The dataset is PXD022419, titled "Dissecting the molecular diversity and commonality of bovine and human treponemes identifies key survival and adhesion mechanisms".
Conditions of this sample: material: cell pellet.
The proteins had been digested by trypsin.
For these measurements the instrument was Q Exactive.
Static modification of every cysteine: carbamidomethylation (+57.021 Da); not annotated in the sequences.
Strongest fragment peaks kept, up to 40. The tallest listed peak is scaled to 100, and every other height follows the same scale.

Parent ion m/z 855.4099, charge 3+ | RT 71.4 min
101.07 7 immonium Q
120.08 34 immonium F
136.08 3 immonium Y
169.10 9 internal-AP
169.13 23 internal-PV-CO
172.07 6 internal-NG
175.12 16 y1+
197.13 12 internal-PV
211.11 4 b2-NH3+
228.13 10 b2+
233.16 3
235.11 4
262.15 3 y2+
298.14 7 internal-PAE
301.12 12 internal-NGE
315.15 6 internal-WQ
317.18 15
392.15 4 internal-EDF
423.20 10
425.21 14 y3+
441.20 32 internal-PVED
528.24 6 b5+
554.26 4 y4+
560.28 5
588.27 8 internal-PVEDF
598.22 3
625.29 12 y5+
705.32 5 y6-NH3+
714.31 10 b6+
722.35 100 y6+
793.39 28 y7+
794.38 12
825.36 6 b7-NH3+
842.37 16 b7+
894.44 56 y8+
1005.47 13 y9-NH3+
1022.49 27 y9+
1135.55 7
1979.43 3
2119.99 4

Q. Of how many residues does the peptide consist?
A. Number of residues: 22.

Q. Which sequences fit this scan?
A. VQNGEWQPVEDFLQTAPAEYSR (prob. 99%)

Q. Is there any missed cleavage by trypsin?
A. None were missed.

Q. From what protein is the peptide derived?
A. SufB/sufD domain protein (TPHV1_210043, A0A0B7GXW3, Treponema phagedenis), residues 29 to 50 (other genes whose proteins hold it: 1).

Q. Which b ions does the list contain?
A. b2, b5, b6 and b7.